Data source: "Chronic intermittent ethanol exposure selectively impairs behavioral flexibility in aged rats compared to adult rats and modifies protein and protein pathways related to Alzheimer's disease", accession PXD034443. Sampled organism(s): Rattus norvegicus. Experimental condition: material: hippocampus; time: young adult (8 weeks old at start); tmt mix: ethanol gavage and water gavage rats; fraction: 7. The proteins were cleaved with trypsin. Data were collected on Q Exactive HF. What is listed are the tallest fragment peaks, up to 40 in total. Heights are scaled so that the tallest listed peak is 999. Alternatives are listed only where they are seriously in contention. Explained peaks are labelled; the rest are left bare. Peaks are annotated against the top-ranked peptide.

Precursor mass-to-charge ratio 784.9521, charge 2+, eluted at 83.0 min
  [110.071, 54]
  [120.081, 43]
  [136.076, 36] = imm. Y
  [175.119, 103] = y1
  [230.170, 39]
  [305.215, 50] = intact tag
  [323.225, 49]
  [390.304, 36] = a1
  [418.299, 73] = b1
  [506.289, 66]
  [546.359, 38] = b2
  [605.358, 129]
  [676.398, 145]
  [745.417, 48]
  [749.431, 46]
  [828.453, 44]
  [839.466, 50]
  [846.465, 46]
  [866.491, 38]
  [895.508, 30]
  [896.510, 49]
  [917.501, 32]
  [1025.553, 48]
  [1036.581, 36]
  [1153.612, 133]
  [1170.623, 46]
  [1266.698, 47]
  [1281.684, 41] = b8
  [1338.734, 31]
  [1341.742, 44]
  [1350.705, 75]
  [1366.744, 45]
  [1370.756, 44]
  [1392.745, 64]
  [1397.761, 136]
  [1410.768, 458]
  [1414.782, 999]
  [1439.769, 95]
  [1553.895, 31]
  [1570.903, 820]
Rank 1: [+304.2071]-LQEYTQTILR - strong
Elemental formula: C64[13C]7H118N16[15N]2O21
Error: +0.1 ppm
Backbone bonds with an ion: 4 of 9
Protein: Calretinin (Calb2, P47728)
Order not fixed by the main ion series: E3-I8